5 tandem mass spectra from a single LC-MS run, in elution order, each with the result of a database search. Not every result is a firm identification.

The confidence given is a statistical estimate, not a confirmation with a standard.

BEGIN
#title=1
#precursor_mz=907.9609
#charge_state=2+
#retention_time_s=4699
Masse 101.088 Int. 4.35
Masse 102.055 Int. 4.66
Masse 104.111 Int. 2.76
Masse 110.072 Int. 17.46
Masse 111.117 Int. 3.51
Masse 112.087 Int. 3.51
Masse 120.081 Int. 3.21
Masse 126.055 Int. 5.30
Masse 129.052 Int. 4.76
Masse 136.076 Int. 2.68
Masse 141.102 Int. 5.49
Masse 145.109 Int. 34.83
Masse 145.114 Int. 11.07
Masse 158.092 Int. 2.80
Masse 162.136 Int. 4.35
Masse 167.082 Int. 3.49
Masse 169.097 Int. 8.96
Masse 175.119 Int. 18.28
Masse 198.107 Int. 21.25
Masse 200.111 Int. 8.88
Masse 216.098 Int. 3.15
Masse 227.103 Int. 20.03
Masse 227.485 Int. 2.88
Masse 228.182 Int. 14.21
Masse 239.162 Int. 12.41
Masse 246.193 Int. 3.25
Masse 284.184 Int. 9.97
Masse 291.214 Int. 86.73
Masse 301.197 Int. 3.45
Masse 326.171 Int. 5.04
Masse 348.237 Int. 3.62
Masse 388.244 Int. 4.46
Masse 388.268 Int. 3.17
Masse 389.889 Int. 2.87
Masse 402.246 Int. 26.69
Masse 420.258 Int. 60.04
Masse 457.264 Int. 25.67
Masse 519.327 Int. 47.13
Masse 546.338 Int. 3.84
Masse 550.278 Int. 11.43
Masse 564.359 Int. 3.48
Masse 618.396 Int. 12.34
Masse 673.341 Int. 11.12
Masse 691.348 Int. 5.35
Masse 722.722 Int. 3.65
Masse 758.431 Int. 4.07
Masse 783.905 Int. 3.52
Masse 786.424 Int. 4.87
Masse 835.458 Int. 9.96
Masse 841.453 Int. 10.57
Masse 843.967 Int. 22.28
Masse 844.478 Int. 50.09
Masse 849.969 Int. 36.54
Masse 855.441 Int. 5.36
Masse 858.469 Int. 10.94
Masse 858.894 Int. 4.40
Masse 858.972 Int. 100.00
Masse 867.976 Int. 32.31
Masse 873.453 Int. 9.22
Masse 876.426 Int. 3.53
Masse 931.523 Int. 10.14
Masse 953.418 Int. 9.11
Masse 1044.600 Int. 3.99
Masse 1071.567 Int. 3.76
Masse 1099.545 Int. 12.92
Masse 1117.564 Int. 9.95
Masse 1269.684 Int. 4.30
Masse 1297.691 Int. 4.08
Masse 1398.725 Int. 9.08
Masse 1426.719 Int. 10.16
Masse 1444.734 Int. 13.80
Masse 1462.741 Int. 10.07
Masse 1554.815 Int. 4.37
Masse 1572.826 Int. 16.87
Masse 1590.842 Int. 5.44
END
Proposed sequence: (+144.10)-RSS(+79.97)SELSPEVVEK(+144.10) (prob. 60%); or (+144.10)-RSSS(+79.97)ELSPEVVEK(+144.10) (prob. 35%)
Localization is not certain.
Taxon: Mus musculus; Measured neutral mass: 1813.907 Da
Assigned peaks, taking the likeliest candidate: p-H3PO4++ (858.972) | y1 (291.214) | y2 (420.258) | y3 (519.327) | cleaved tag (145.109) | y2-H2O (402.246) | b3-H3PO4 (457.264) | internal PE (227.103) | b9-H3PO4 (1099.545) | y4 (618.396) | b9-H3PO4++ (550.278) | b5-H3PO4 (673.341) | b12-H3PO4 (1426.719) | y7 (931.523) | b7-H3PO4 (873.453) | b7-H2O (953.418) | internal PEV (326.171) | b6-H3PO4 (786.424) | immonium E (102.055) | b2 (388.244) | b11-H3PO4 (1297.691) | y8 (1044.600) | immonium R-NH3 (112.087)

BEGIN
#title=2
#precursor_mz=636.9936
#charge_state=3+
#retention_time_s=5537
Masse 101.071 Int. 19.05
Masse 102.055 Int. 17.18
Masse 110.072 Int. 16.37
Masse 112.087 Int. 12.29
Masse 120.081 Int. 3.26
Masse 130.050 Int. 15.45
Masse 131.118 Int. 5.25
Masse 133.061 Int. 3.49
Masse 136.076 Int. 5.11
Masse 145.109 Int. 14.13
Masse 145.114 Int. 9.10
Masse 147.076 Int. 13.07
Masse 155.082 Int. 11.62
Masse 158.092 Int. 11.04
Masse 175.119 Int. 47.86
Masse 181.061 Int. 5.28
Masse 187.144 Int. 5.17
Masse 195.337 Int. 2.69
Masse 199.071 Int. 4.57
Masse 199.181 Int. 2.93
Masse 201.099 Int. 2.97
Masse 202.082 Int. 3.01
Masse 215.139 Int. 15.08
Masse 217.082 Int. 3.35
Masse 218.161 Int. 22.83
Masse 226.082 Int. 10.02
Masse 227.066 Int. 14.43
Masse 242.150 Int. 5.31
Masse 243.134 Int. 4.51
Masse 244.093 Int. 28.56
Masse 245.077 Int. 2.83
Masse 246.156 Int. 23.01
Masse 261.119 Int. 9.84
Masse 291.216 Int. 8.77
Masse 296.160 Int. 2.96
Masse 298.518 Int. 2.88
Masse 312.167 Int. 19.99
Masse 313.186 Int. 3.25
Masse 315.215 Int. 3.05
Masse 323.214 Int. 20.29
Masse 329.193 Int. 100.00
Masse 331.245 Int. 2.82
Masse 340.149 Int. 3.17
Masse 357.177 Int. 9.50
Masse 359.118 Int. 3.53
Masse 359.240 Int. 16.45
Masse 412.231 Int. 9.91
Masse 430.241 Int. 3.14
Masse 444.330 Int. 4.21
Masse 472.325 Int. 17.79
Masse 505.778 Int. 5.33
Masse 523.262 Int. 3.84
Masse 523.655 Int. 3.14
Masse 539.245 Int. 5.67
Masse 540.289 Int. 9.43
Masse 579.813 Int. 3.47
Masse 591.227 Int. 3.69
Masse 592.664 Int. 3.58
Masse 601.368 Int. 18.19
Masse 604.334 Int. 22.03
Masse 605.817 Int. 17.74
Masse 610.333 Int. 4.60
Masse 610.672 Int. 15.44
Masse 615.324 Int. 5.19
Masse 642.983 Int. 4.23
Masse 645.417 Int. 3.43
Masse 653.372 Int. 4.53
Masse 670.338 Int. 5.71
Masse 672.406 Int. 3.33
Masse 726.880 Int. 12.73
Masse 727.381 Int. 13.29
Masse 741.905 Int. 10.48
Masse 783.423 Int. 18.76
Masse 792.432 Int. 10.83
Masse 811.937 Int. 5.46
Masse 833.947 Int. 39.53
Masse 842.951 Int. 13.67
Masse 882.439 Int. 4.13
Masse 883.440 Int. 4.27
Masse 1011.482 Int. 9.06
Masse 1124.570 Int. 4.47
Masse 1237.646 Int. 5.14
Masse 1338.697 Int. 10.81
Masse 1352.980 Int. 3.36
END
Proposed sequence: (+144.10)-TLLEAENSRLQT(+79.97)PGR (prob. 98%)
Precursor error: +0.1 ppm; Bonds covered: 8 of 14; Taxon: Mus musculus; Measured neutral mass: 1907.959 Da; Order not shown by the fragments: E6-R9, L10-T12, P13-G14
Assigned peaks: y3 (329.193) | y1 (175.119) | internal EN (244.093) | b1 (246.156) | a1 (218.161) | p-H3PO4+++ (604.334) | y3-NH3 (312.167) | immonium Q (101.071) | b4 (601.368) | b3 (472.325) | y11-H3PO4++ (605.817) | immonium E (102.055) | b2 (359.240) | internal LE-CO (215.139) | cleaved tag (145.109) | y13-H3PO4++ isotope (727.381) | y13-H3PO4++ (726.880) | immonium R-NH3 (112.087) | internal PG (155.082) | y1-NH3 (158.092) | b12-H3PO4++ (741.905) | internal EN-H2O (226.082) | y4-H3PO4 (412.231) | y5-H3PO4 (540.289) | y12-H3PO4++ (670.338) | y9-H3PO4++ (505.778) | internal LQ (242.150) | y6-H3PO4 (653.372) | internal LE (243.134) | a3 (444.330) | b9++ (579.813) | b5 (672.406) | internal NS (202.082) | a2 (331.245)

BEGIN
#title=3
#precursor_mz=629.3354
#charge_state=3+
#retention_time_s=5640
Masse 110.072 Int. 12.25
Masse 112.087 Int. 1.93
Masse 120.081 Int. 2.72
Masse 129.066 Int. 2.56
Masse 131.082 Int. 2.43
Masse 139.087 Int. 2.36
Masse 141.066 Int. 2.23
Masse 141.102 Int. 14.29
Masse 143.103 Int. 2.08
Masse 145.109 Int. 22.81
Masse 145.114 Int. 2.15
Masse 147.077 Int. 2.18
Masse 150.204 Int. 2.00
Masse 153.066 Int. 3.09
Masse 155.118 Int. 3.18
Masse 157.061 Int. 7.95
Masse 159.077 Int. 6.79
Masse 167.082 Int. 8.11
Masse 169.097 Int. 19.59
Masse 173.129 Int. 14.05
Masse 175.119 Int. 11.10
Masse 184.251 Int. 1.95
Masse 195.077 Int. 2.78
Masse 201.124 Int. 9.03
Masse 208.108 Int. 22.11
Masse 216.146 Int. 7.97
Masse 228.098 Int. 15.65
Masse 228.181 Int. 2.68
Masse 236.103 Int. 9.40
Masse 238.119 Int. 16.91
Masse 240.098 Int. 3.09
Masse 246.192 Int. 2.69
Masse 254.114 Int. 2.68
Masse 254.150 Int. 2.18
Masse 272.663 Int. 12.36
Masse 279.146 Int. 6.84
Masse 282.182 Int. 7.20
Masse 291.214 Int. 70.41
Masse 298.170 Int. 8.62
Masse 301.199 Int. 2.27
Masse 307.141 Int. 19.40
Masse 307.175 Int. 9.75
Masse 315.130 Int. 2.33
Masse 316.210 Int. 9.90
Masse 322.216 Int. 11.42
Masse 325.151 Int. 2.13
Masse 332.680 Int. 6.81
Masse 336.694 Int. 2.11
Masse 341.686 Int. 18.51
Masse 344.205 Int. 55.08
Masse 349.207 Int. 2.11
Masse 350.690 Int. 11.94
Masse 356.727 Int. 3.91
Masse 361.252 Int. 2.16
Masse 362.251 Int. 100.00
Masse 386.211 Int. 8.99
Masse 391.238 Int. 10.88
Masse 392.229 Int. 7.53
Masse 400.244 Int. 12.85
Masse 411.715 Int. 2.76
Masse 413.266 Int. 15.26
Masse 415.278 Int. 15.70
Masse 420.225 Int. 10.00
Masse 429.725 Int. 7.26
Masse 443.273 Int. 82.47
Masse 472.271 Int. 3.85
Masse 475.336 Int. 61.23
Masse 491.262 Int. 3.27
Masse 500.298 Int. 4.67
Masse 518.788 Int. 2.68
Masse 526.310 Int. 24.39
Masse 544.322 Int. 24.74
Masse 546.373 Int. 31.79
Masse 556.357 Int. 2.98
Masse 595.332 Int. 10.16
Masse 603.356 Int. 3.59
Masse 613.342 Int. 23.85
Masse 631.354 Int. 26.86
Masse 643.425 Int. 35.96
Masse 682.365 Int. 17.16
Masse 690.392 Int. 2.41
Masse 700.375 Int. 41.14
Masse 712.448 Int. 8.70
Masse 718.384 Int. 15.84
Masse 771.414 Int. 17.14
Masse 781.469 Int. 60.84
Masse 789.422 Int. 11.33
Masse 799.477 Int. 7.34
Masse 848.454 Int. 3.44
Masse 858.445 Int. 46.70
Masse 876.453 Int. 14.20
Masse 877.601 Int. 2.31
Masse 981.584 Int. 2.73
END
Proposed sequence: (+144.10)-AGAVTSSASLSS(+79.97)PALAK(+144.10) (prob. 95%)
Precursor error: +2.2 ppm; Bonds covered: 13 of 16; Taxon: Mus musculus; Measured neutral mass: 1884.984 Da; Order not shown by the fragments: G2-A3, L10-S12
Assigned peaks: y2 (362.251) | b4 (443.273) | y1 (291.214) | y3 (475.336) | b3 (344.205) | b9-H2O (858.445) | b7-H2O (700.375) | y5 (643.425) | y4 (546.373) | b6 (631.354) | b5 (544.322) | b5-H2O (526.310) | b6-H2O (613.342) | cleaved tag (145.109) | internal PA (169.097) | b8-H2O (771.414) | b7 (718.384) | a4 (415.278) | internal PA-CO (141.102) | b9 (876.453) | internal VT-CO (173.129) | y7-H3PO4++ (400.244) | y5++ (322.216) | b8 (789.422) | a3 (316.210) | internal VT (201.124) | y6-H3PO4 (712.448) | b1 (216.146) | y7-H3PO4 (799.477) | internal PAL (282.182) | internal SA (159.077) | y9-H3PO4++ (500.298) | y6-H3PO4++ (356.727) | a6 (603.356) | a9 (848.454) | internal GA (129.066) | internal SA-CO (131.082) | a7 (690.392) | internal SA-H2O (141.066)

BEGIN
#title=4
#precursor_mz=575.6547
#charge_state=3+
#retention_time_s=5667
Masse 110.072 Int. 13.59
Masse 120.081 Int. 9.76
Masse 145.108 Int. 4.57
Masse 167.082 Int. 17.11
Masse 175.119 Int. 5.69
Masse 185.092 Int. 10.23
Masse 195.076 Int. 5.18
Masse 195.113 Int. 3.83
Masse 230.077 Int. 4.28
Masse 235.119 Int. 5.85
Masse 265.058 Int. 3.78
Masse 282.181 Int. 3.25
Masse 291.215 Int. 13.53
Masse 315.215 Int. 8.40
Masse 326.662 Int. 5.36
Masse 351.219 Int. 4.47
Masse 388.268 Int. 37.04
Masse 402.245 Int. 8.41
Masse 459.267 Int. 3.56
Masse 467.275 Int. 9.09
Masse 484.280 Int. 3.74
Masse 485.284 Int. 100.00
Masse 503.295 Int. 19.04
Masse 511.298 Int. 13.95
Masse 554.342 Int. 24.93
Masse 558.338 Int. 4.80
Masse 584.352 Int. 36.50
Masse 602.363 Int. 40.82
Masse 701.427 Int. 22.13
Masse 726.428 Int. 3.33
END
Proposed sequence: (+144.10)-AVSTVVVTTAPS(+79.97)PK(+144.10) (prob. 98%)
Precursor error: +3.3 ppm; Bonds covered: 8 of 13; Taxon: Mus musculus; Measured neutral mass: 1723.942 Da; Order not shown by the fragments: A1-V2, V7-A10, P11-S12
Assigned peaks: b4-H2O (485.284) | b5 (602.363) | y2 (388.268) | b5-H2O (584.352) | y4-H3PO4 (554.342) | b6 (701.427) | b4 (503.295) | y1 (291.215) | b3 (402.245) | b2 (315.215) | y4++ (326.662) | cleaved tag (145.108) | internal PS(+79.97) (265.058) | y6-H3PO4 (726.428)

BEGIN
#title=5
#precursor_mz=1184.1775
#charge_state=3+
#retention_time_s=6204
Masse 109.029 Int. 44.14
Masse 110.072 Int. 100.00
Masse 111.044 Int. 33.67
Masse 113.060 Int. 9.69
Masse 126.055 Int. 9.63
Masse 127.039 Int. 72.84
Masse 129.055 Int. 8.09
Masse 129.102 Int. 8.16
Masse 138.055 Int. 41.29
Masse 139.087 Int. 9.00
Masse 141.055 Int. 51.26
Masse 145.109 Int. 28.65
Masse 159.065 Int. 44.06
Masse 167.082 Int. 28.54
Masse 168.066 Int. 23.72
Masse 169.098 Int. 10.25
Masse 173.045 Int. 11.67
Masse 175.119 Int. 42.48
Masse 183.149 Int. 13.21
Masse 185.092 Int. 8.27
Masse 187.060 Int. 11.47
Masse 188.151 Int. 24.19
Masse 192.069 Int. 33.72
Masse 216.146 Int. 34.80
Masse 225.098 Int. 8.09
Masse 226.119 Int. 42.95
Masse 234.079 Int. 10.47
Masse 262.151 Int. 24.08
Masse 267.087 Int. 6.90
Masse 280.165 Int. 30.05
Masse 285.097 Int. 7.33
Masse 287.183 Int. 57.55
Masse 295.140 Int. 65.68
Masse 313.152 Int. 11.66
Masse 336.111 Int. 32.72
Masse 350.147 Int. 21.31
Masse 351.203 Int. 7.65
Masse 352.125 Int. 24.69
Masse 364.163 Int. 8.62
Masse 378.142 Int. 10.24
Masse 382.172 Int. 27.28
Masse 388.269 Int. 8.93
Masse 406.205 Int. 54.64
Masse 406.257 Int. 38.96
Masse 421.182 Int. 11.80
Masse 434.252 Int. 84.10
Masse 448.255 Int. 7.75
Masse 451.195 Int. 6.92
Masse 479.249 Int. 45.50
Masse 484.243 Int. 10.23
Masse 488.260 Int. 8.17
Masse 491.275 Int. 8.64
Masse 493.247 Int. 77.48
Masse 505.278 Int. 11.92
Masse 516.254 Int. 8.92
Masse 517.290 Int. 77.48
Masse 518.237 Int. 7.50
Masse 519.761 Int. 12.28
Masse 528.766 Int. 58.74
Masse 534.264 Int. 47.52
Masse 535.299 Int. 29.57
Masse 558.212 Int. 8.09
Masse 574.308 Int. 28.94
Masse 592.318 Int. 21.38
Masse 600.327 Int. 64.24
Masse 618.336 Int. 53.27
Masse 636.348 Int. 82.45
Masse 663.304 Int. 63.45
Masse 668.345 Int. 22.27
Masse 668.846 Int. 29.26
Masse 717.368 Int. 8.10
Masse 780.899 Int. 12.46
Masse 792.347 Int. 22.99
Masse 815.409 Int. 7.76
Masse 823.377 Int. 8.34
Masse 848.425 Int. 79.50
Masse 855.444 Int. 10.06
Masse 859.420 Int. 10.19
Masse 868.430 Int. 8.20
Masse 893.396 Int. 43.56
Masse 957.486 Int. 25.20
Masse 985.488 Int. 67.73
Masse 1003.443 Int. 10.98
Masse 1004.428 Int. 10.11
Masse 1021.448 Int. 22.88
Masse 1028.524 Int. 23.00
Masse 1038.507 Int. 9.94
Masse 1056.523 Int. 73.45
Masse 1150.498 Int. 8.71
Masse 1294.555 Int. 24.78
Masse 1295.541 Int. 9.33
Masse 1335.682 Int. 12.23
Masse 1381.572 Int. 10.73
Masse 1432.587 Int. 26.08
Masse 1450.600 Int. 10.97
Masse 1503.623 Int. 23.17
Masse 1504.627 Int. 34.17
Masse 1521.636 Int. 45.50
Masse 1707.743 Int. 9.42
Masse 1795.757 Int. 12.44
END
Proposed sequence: (+144.10)-AAFTTPDHAPLS(+79.97)PQSSVAS(+79.97)SGSEQTEEQGSSR (prob. 60%); or (+144.10)-AAFTTPDHAPLS(+79.97)PQSSVASS(+79.97)GSEQTEEQGSSR (prob. 35%)
Localization is not certain.
Taxon: Mus musculus; Measured neutral mass: 3549.511 Da
Assigned peaks, taking the likeliest candidate: immonium H (110.072) | b3 (434.252) | b5 (636.348) | b7 (848.425) | b8++ (493.247) | b4-H2O (517.290) | b9 (1056.523) | b8 (985.488) | internal PQS-H2O (295.140) | y6 (663.304) | b9++ (528.766) | b2 (287.183) | y4 (406.205) | b5-H2O (618.336) | y5 (534.264) | y15-H3PO4 (1521.636) | y8 (893.396) | internal PQ (226.119) | y1 (175.119) | a3 (406.257) | b1 (216.146) | b4 (535.299) | b12-H3PO4++ isotope (668.846) | cleaved tag (145.109) | a8 (957.486) | y12 (1294.555) | a1 (188.151) | y2 (262.151) | a9 (1028.524) | y7 (792.347) | y9 (1021.448) | b12-H3PO4++ (668.345) | internal PDH (350.147) | b14-H3PO4++ (780.899) | b9-H2O++ (519.761) | b12-H3PO4 (1335.682) | internal PDHA (421.182) | internal PQS (313.152) | y9-H2O (1003.443) | y14-H3PO4 (1450.600) | y13 (1381.572) | internal AP (169.098) | internal PLS(+79.97) (378.142) | b8-H2O++ (484.243) | y9-NH3 (1004.428) | b9-H2O (1038.507) | y17-H3PO4 (1707.743) | y5-H2O (516.254) | y10 (1150.498) | internal PDHAP (518.237) | internal TPDH (451.195)

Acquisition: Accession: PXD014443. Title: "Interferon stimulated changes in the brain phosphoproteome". organism=Mus musculus. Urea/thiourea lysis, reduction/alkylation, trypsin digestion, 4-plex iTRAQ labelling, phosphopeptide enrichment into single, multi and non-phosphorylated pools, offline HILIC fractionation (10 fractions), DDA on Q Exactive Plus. Recorded for this sample: material: primary astrocytes; extract: singly phosphorylated peptides; fraction: 2. The peptides result from digestion with trypsin.